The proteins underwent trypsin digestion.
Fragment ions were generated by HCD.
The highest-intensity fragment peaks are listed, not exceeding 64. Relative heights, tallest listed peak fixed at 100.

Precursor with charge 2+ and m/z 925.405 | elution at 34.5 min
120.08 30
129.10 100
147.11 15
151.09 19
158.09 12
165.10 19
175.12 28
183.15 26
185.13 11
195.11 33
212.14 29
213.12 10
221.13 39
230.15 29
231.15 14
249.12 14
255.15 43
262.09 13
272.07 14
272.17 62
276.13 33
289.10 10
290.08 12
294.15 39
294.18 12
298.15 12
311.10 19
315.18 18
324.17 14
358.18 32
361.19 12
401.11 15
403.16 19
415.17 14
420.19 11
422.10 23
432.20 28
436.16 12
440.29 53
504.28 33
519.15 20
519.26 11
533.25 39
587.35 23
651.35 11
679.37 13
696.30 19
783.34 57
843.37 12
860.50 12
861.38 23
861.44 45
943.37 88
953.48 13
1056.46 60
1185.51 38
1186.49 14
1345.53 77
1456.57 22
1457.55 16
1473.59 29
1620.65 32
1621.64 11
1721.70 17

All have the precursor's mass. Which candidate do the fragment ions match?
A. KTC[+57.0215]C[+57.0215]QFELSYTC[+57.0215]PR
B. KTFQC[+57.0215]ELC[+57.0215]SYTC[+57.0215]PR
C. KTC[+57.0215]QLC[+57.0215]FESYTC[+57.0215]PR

The answer is B. Matches among the b and y ions: 9 for A, 13 for B and 9 for C.

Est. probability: 99%
Fragment annotation: 120.08 = F immonium, 158.09 = y1-NH3, 175.12 = y1, 212.14 = b2-H2O, 213.12 = b2-NH3, 221.13 = int(TF-CO), 230.15 = b2, 249.12 = int(TF), 255.15 = y2-NH3, 262.09 = int(TC[+57.0215]), 272.07 = int(C[+57.0215]E-H2O), 272.17 = y2, 276.13 = int(FQ), 289.10 = int(QC[+57.0215]), 290.08 = int(C[+57.0215]E), 403.16 = int(C[+57.0215]EL), 415.17 = y3-NH3, 432.20 = y3, 436.16 = int(FQC[+57.0215]), 533.25 = y4, 783.34 = y6, 943.37 = y7, 1056.46 = y8, 1185.51 = y9, 1345.53 = y10, 1456.57 = y11-NH3, 1473.59 = y11, 1620.65 = y12, 1721.70 = y13